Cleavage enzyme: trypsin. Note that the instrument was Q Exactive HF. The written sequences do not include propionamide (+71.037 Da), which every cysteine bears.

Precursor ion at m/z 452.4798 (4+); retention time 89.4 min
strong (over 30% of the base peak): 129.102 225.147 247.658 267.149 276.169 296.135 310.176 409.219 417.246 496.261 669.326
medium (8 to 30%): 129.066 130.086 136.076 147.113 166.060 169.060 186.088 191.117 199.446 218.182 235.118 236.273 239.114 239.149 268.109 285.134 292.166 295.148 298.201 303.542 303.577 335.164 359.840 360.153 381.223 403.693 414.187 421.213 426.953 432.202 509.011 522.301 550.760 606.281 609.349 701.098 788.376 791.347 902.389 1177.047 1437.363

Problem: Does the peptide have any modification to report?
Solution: No, nothing to report.

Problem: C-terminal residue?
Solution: K, that is, lysine.

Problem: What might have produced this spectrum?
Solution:
- THGLLGQFFHPFDYK (99%)

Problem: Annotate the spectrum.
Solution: 129.102 = y1-H2O | 130.086 = y1-NH3 | 136.076 = imm Y | 147.113 = y1 | 239.114 = b2 | 292.166 = y2-H2O | 296.135 = b3 | 310.176 = y2 | 335.164 = y5 2+ | 360.153 = internal PFD | 381.223 = a4 | 403.693 = y6 2+ | 409.219 = b4 | 432.202 = internal FFH | 522.301 = b5 | 550.760 = y8 2+ | 606.281 = y9-NH3 2+ | 669.326 = y5 | 788.376 = y6-H2O

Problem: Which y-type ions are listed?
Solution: y1, y2, y5, y6 and y8.

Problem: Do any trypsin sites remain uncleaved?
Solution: The peptide contains none.